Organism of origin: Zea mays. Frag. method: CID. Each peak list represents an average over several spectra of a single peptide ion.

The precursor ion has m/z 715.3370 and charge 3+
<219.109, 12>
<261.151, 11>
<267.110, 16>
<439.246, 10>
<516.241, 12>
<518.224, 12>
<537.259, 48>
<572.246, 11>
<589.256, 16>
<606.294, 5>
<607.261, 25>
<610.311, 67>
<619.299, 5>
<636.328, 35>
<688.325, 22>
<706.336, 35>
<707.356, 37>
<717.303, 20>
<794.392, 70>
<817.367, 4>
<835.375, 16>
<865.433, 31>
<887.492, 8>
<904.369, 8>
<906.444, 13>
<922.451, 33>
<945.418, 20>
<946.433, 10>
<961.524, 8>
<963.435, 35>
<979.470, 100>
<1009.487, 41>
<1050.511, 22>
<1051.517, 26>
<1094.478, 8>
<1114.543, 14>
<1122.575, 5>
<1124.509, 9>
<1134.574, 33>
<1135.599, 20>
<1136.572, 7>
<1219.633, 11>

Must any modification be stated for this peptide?
No, none to report.

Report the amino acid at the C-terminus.
Residue: lysine (K).

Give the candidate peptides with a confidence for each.
TATFDAVEAGMAGGASAVEFNK (99%)

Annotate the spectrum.
979.470 is y10 | 794.392 is y7 | 537.259 is y4 | 707.356 is y6 | 963.435 is b10 | 636.328 is y5 | 706.336 is b7 | 922.451 is y9 | 865.433 is y8 | 1051.517 is y11 isotope | 607.261 is b6 | 1050.511 is y11 | 688.325 is b7-H2O | 945.418 is b10-H2O | 589.256 is b6-H2O | 835.375 is b8 | 518.224 is b5-H2O | 261.151 is y2 | 946.433 is b10-H2O isotope | 1094.478 is b11 | 619.299 is y5-NH3 | 817.367 is b8-H2O